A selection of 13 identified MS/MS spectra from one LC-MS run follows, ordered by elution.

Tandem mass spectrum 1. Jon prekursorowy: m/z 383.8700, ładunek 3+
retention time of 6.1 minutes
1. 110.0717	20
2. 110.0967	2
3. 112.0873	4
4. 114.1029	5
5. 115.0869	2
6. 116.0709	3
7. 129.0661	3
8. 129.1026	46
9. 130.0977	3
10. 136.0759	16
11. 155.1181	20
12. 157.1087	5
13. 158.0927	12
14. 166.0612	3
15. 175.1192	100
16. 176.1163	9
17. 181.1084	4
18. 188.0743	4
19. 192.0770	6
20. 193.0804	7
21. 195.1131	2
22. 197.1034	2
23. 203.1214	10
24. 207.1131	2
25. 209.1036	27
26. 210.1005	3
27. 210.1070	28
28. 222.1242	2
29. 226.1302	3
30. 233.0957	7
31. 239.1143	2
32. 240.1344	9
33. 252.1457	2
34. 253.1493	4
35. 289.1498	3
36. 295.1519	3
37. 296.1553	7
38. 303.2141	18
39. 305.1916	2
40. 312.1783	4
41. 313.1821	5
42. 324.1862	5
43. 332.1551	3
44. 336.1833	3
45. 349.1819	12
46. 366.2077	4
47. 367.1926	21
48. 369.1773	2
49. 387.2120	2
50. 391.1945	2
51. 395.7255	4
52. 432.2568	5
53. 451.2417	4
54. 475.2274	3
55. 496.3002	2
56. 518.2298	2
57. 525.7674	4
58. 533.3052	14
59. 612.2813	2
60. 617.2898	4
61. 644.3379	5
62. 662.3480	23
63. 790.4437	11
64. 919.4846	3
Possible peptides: {"VMEKETEKR": "99%"}
Precursor mass error: +1.9 ppm
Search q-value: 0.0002
Ion assignments: 175.1192 [y1]; 303.2141 [y2]; 432.2568 [y3]; 533.3052 [y4]; 662.3480 [y5]; 790.4437 [y6]; 395.7255 [y6++]; 919.4846 [y7]; 525.7674 [y8++]; 157.1087 [y1-H2O]; 158.0927 [y1-NH3]; 644.3379 [y5-H2O]; 387.2120 [y6-NH3++]; 451.2417 [y7-H2O++]; 203.1214 [a2]; 518.2298 [int. MEKE]; 112.0873 [imm R-NH3]

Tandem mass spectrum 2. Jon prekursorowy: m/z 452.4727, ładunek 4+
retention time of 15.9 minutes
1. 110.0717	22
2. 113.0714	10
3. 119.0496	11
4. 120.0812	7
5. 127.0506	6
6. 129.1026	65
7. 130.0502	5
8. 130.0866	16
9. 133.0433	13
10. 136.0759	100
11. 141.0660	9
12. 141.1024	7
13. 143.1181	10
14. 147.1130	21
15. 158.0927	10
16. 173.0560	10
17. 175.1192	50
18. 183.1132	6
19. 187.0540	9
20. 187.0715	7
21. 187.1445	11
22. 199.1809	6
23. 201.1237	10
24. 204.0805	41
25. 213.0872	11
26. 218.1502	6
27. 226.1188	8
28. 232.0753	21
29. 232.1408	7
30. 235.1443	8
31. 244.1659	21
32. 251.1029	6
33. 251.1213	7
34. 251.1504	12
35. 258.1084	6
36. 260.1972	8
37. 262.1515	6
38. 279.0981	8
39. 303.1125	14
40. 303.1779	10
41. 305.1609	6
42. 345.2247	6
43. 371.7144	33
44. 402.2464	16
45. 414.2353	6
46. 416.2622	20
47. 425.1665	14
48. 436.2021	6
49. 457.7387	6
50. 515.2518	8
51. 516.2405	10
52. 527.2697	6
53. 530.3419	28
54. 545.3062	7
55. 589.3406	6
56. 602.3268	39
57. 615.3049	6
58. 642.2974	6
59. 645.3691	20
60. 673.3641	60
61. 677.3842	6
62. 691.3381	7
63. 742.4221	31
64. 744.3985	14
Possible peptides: {"NSKGEVYDGDPDKVQR": "99%"}
Precursor mass error: +4.0 ppm
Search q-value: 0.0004
Ion assignments: 175.1192 [y1]; 303.1779 [y2]; 402.2464 [y3]; 530.3419 [y4]; 645.3691 [y5]; 742.4221 [y6]; 371.7144 [y6++]; 457.7387 [y8++]; 515.2518 [y9++]; 516.2405 [b5]; 615.3049 [b6]; 158.0927 [y1-NH3]; 414.2353 [int. KGEV]; 136.0759 [imm Y]

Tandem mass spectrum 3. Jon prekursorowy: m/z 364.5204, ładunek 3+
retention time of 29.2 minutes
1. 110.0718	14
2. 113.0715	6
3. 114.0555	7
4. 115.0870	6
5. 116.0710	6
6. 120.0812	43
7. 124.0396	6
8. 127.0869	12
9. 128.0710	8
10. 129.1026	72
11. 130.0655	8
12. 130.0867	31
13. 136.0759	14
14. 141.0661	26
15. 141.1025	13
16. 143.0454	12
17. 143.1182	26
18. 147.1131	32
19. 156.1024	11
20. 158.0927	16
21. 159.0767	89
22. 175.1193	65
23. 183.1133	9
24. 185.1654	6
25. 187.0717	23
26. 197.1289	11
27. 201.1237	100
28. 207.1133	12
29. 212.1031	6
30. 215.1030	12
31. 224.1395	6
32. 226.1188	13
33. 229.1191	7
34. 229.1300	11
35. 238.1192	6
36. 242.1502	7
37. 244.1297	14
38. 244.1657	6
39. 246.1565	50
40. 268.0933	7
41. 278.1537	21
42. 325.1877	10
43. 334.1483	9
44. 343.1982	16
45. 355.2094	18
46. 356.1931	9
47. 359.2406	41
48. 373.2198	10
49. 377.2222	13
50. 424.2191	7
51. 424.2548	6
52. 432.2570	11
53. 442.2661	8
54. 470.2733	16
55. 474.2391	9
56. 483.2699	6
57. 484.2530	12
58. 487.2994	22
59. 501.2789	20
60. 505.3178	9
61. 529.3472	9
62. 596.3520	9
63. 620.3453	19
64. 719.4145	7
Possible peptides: {"DADAVDKVMK": "99%"}
Precursor mass error: +6.0 ppm
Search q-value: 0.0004
Ion assignments: 147.1131 [y1]; 278.1537 [y2]; 377.2222 [y3]; 505.3178 [y4]; 620.3453 [y5]; 719.4145 [y6]; 187.0717 [b2]; 129.1026 [y1-H2O]; 130.0867 [y1-NH3]; 159.0767 [a2]; 343.1982 [int. VDK]; 442.2661 [int. VDKV]; 474.2391 [int. DKVM]

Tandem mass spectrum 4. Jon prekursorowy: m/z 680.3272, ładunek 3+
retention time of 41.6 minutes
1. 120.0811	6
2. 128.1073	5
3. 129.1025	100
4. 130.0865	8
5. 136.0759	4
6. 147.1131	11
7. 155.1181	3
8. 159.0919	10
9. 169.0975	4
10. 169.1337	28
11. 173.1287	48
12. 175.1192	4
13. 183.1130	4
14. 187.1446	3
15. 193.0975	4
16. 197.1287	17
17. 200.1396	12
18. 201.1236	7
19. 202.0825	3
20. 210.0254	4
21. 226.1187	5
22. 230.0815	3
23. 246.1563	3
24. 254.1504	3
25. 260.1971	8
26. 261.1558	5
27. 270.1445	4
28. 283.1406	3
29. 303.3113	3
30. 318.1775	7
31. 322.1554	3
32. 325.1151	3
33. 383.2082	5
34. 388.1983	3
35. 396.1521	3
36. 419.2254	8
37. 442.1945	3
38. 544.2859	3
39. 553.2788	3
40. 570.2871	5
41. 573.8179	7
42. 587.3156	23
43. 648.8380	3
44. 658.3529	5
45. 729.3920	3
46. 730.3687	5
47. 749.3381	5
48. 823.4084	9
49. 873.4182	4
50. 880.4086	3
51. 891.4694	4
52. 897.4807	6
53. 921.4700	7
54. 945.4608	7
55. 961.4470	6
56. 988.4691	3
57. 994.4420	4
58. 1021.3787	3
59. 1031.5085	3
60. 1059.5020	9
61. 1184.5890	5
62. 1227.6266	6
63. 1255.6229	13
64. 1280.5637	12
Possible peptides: {"TVSNGTAKPTSDNFDEDLK": "90%"}
Precursor mass error: +5.2 ppm
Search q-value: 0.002
Ion assignments: 147.1131 [y1]; 260.1971 [y2]; 880.4086 [y7]; 1280.5637 [y11]; 201.1236 [b2]; 129.1025 [y1-H2O]; 130.0865 [y1-NH3]; 749.3381 [y6-NH3]; 183.1130 [b2-H2O]; 270.1445 [b3-H2O]; 442.1945 [b5-NH3]; 173.1287 [a2]; 120.0811 [imm F]
Likely interfering peptide: AKPVWYAGRDPAAAPATGNK/3 at m/z 681.03, with 200.1396 [b2]; 261.1558 [y2]; 318.1775 [y3]; 419.2254 [y4]; 587.3156 [y6]; 658.3529 [y7]; 729.3920 [y8]; 897.4807 [y10]

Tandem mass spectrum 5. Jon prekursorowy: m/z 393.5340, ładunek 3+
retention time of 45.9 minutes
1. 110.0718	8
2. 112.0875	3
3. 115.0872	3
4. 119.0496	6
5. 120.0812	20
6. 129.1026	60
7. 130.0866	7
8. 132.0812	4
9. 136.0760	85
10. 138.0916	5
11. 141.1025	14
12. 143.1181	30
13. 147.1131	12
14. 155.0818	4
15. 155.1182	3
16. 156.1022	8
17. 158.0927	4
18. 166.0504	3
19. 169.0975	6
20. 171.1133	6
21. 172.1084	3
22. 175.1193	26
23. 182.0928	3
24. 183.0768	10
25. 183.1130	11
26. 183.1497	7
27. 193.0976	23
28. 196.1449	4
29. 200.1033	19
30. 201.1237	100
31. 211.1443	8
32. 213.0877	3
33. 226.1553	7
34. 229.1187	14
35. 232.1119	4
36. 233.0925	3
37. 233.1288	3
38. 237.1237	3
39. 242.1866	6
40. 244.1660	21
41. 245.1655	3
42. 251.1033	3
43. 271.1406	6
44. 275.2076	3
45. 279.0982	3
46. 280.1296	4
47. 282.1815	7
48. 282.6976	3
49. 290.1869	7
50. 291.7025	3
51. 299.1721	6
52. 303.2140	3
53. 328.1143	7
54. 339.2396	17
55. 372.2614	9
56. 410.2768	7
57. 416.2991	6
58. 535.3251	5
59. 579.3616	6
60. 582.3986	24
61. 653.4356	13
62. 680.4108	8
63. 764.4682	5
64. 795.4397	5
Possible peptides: {"GYYDTYLKR": "99%"}
Precursor mass error: +2.9 ppm
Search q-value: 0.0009
Ion assignments: 175.1193 [y1]; 303.2140 [y2]; 416.2991 [y3]; 579.3616 [y4]; 290.1869 [y4++]; 680.4108 [y5]; 795.4397 [y6]; 158.0927 [y1-NH3]; 193.0976 [a2]; 112.0875 [imm R-NH3]; 136.0760 [imm Y]

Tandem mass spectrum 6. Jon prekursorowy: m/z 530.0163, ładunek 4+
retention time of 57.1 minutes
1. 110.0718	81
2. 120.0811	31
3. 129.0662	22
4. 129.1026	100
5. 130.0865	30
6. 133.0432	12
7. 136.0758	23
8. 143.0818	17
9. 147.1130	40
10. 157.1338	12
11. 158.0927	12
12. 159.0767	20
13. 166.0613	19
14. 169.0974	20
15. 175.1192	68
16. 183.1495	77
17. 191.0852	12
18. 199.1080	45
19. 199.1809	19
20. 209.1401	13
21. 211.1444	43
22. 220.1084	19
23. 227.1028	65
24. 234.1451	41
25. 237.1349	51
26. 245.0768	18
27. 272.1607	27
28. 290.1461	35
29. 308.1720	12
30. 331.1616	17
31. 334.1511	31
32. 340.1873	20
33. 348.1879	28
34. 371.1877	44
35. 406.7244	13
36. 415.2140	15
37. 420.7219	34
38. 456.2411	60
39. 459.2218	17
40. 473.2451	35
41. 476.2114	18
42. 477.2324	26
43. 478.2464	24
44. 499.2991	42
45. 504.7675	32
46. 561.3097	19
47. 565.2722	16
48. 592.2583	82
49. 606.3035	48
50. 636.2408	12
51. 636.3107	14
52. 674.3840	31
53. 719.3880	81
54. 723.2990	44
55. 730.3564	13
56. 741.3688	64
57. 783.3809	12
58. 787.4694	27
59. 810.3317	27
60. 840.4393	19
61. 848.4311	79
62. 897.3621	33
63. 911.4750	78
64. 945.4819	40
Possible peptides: {"KFAQEHVAPLVSSMDENSK": "99%"}
Precursor mass error: +4.8 ppm
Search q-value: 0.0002
Ion assignments: 147.1130 [y1]; 234.1451 [y2]; 348.1879 [y3]; 477.2324 [y4]; 592.2583 [y5]; 723.2990 [y6]; 810.3317 [y7]; 897.3621 [y8]; 741.3688 [b6]; 371.1877 [b6++]; 840.4393 [b7]; 420.7219 [b7++]; 911.4750 [b8]; 456.2411 [b8++]; 504.7675 [b9++]; 561.3097 [b10++]; 129.1026 [y1-H2O]; 130.0865 [y1-NH3]; 331.1616 [y3-NH3]; 459.2218 [y4-H2O]; 308.1720 [int. HVA]; 476.2114 [int. FAQE]; 110.0718 [imm H]; 120.0811 [imm F]
Likely interfering peptide: IPEIQATMR/2 at m/z 529.79, with 175.1192 [y1]; 211.1444 [b2]; 340.1873 [b3]; 478.2464 [y4]; 606.3035 [y5]; 719.3880 [y6]; 848.4311 [y7]; 945.4819 [y8]

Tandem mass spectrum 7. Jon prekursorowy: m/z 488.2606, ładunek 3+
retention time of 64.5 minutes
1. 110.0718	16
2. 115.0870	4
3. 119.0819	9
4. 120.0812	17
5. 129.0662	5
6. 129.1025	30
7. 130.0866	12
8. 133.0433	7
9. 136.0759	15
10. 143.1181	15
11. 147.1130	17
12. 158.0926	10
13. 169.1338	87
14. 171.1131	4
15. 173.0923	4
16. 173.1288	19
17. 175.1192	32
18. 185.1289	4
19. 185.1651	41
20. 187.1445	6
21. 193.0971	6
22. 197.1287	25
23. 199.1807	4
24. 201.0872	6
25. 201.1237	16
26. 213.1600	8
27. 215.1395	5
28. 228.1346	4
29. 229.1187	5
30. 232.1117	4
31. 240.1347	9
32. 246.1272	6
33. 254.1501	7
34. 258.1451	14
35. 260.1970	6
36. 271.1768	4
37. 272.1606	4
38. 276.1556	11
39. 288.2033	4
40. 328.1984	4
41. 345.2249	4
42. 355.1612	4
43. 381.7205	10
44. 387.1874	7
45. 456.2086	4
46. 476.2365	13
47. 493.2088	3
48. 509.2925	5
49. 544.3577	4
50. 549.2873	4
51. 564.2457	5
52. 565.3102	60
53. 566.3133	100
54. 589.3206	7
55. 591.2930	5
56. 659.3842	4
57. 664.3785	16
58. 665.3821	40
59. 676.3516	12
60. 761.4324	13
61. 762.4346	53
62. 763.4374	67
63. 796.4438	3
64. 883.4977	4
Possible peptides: {"EKDTLSLSLAEEK": "90%"}
Precursor mass error: +2.5 ppm
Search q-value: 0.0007
Ion assignments: 147.1130 [y1]; 276.1556 [y2]; 476.2365 [y4]; 589.3206 [y5]; 676.3516 [y6]; 258.1451 [b2]; 129.1025 [y1-H2O]; 130.0866 [y1-NH3]; 387.1874 [y3-H2O]; 240.1347 [b2-H2O]; 355.1612 [b3-H2O]; 456.2086 [b4-H2O]

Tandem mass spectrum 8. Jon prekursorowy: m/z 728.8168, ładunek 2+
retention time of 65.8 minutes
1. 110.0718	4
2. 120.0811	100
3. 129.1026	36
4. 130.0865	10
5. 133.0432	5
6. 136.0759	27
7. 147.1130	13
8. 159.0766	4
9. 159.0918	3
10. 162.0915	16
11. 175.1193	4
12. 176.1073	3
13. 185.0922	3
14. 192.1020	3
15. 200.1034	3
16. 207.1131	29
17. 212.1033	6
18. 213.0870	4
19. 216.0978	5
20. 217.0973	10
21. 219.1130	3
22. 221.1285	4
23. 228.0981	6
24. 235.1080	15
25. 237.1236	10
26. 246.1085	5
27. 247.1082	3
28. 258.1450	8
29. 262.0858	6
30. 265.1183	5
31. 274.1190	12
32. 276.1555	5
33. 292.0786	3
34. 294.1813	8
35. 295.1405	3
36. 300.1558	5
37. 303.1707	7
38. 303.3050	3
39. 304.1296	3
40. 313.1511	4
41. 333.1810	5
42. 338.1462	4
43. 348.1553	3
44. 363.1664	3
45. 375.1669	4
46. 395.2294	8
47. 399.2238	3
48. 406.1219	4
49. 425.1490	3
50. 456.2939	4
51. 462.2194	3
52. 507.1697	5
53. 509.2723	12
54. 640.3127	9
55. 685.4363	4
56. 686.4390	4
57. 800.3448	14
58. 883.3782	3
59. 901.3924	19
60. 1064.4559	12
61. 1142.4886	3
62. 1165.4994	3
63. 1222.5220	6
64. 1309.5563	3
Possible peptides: {"FSGTYTC[+57.0215]MNTFK": "99%"}
Precursor mass error: +1.9 ppm
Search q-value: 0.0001
Ion assignments: 147.1130 [y1]; 294.1813 [y2]; 395.2294 [y3]; 509.2723 [y4]; 640.3127 [y5]; 800.3448 [y6]; 901.3924 [y7]; 1064.4559 [y8]; 1165.4994 [y9]; 1222.5220 [y10]; 1309.5563 [y11]; 235.1080 [b2]; 129.1026 [y1-H2O]; 130.0865 [y1-NH3]; 883.3782 [y7-H2O]; 217.0973 [b2-H2O]; 274.1190 [b3-H2O]; 375.1669 [b4-H2O]; 207.1131 [a2]; 159.0766 [int. GT]; 216.0978 [int. NT]; 228.0981 [int. SGT-H2O]; 237.1236 [int. TY-CO]; 246.1085 [int. SGT]; 247.1082 [int. TY-H2O]; 262.0858 [int. TC[+57.0215]]; 265.1183 [int. TY]; 292.0786 [int. C[+57.0215]M]; 363.1664 [int. NTF]; 406.1219 [int. C[+57.0215]MN]; 425.1490 [int. YTC[+57.0215]]; 507.1697 [int. TC[+57.0215]MN]; 120.0811 [imm F]; 133.0432 [imm C(cam)]; 136.0759 [imm Y]

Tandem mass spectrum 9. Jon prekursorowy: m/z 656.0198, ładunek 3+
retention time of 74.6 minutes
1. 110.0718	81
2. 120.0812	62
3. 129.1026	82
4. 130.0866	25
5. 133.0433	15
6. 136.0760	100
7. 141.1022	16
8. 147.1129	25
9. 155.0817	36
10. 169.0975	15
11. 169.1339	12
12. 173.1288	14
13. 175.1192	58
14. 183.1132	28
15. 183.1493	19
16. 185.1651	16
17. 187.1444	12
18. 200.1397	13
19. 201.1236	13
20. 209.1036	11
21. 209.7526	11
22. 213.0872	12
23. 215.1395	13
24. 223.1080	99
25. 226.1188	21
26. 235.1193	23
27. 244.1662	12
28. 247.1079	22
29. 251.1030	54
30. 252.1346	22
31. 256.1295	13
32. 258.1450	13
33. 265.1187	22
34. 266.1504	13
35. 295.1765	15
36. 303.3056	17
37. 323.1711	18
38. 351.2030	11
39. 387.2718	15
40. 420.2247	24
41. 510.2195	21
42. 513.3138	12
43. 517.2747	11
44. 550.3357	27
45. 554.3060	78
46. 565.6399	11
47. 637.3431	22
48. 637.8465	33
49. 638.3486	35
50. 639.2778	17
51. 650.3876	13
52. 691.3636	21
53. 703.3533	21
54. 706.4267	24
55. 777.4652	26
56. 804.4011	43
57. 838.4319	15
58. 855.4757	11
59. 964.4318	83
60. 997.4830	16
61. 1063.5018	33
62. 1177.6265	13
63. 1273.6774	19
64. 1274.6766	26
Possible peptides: {"SSVPPGPAPPLQFHPQGPR": "90%"}
Precursor mass error: +7.9 ppm
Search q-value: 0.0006
Ion assignments: 175.1192 [y1]; 554.3060 [y5]; 691.3636 [y6]; 838.4319 [y7]; 1273.6774 [y11]; 637.3431 [y11++]; 256.1295 [b3-H2O]; 226.1188 [int. GPA]; 252.1346 [int. PPG]; 266.1504 [int. PAP]; 323.1711 [int. PGPA]; 351.2030 [int. VPPG]; 420.2247 [int. PPGPA]; 517.2747 [int. PPGPAP]; 110.0718 [imm H]; 120.0812 [imm F]; 637.8465 [y11++ iso1]; 638.3486 [y11++ iso2]; 1274.6766 [y11 iso1]

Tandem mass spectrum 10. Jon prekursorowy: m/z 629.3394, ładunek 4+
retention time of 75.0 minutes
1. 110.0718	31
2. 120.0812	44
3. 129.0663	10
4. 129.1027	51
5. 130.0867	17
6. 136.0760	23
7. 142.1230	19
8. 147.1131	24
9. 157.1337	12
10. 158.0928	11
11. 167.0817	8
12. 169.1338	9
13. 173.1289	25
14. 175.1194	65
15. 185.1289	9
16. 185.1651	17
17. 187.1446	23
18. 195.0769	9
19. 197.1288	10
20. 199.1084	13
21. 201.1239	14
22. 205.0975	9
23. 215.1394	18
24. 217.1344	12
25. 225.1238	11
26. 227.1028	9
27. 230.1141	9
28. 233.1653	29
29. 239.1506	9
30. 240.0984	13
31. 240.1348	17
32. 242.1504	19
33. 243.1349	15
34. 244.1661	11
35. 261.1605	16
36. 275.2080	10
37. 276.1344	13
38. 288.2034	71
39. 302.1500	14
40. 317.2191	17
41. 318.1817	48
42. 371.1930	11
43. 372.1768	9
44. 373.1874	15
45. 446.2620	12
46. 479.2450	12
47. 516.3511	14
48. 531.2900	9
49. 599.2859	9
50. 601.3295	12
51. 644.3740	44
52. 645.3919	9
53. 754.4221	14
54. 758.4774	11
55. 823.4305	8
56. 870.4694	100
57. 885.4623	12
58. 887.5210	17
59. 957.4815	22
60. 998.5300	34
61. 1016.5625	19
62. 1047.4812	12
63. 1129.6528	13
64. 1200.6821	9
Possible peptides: {"LTQEKEQQESLALEELELQKK": "99%"}
Precursor mass error: +2.4 ppm
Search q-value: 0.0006
Ion assignments: 147.1131 [y1]; 275.2080 [y2]; 516.3511 [y4]; 645.3919 [y5]; 758.4774 [y6]; 887.5210 [y7]; 1016.5625 [y8]; 1129.6528 [y9]; 1200.6821 [y10]; 215.1394 [b2]; 129.1027 [y1-H2O]; 130.0867 [y1-NH3]; 197.1288 [b2-H2O]; 187.1446 [a2]

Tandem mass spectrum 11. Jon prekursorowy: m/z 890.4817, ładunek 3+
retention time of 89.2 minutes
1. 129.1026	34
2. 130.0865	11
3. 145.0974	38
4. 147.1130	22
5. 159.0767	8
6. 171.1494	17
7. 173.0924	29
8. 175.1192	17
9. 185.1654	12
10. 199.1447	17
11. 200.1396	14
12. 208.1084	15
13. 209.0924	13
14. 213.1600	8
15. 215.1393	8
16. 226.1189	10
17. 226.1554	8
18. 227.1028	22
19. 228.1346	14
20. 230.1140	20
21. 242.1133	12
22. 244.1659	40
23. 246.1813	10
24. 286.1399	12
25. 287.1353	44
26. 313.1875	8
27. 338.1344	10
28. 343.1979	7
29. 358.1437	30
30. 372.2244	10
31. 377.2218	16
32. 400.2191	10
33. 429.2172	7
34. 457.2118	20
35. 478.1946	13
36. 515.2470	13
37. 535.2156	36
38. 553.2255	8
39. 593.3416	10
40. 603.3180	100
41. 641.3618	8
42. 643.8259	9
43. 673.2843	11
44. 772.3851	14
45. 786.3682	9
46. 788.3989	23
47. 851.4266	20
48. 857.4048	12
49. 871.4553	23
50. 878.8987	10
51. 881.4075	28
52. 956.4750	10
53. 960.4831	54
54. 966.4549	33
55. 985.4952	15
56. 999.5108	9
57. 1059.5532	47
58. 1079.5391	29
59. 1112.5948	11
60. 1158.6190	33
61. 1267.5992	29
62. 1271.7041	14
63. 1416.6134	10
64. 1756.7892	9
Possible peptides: {"TANLDKEVNKGDILVVATGQPEMVK": "99%"}
Precursor mass error: +4.8 ppm
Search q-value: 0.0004
Ion assignments: 147.1130 [y1]; 246.1813 [y2]; 377.2218 [y3]; 603.3180 [y5]; 788.3989 [y7]; 960.4831 [y9]; 1059.5532 [y10]; 1158.6190 [y11]; 1271.7041 [y12]; 173.0924 [b2]; 287.1353 [b3]; 400.2191 [b4]; 515.2470 [b5]; 772.3851 [b7]; 871.4553 [b8]; 985.4952 [b9]; 129.1026 [y1-H2O]; 130.0865 [y1-NH3]; 145.0974 [a2]; 372.2244 [a4]; 159.0767 [int. TG]; 171.1494 [int. VV-CO]; 185.1654 [int. LV-CO]; 199.1447 [int. VV]; 200.1396 [int. NL-CO]; 209.0924 [int. PE-H2O]; 213.1600 [int. LV]; 226.1189 [int. QP]; 227.1028 [int. PE]; 228.1346 [int. NL]; 230.1140 [int. ATG]; 286.1399 [int. GDI]; 358.1437 [int. PEM]; 457.2118 [int. PEMV]

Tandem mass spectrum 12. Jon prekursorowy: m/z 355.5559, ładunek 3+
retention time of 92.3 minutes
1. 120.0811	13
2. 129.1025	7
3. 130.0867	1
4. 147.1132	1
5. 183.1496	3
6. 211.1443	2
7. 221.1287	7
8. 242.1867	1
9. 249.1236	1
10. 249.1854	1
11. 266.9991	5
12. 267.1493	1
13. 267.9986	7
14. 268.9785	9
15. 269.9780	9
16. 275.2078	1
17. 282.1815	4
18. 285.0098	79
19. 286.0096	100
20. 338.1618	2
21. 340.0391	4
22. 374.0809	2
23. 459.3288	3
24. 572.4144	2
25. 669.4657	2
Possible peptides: {"TFFPLALKK": "90%"}
Precursor mass error: +2.7 ppm
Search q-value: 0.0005
Ion assignments: 147.1132 [y1]; 275.2078 [y2]; 459.3288 [y4]; 572.4144 [y5]; 669.4657 [y6]; 249.1236 [b2]; 129.1025 [y1-H2O]; 130.0867 [y1-NH3]; 221.1287 [a2]; 120.0811 [imm F]

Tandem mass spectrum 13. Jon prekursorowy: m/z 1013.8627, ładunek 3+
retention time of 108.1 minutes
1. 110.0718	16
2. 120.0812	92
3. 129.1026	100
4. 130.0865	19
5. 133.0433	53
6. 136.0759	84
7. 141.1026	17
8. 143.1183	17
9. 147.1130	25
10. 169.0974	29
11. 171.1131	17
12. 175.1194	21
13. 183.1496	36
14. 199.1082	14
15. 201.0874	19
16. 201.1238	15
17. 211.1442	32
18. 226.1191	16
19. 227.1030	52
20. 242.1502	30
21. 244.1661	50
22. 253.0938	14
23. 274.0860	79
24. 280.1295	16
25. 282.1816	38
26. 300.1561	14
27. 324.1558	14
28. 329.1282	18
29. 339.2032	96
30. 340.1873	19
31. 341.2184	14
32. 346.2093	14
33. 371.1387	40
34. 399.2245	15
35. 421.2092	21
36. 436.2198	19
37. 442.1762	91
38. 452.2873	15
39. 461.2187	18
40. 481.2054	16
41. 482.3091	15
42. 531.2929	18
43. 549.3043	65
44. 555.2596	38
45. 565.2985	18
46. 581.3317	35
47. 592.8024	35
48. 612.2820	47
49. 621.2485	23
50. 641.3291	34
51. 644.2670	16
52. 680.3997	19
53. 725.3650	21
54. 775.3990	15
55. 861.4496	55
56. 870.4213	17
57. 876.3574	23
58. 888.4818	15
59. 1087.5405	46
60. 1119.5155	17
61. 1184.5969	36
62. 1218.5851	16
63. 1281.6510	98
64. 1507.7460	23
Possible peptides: {"[+42.0106]-AC[+57.0215]PALGLEVLQPLQPEPPPEPAFAEAQK": "90%"}
Precursor mass error: +7.9 ppm
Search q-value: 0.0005
Ion assignments: 147.1130 [y1]; 346.2093 [y3]; 861.4496 [y8]; 1087.5405 [y10]; 1184.5969 [y11]; 592.8024 [y11++]; 1281.6510 [y12]; 641.3291 [y12++]; 1507.7460 [y14]; 274.0860 [b2]; 371.1387 [b3]; 442.1762 [b4]; 555.2596 [b5]; 612.2820 [b6]; 725.3650 [b7]; 129.1026 [y1-H2O]; 130.0865 [y1-NH3]; 242.1502 [int. ALG]; 282.1816 [int. PAL]; 300.1561 [int. GLE]; 324.1558 [int. PEP]; 329.1282 [int. C[+57.0215]PA]; 339.2032 [int. LQP]; 341.2184 [int. VLQ]; 399.2245 [int. GLEV]; 421.2092 [int. PEPP]; 452.2873 [int. LQPL]; 565.2985 [int. PLQPE]; 581.3317 [int. PALGLE]; 120.0812 [imm F]; 133.0433 [imm C(cam)]

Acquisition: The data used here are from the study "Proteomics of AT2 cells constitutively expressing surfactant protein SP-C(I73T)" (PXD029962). Species of origin: Mus musculus. Conditions of this sample: strain: C57BL/6J; material: isolated lung alveolar type 2 cells; genotype: Sftpc I73T knock-in (I73T/CreERT). Digestion was done with trypsin. These are HCD spectra acquired on Q Exactive HF.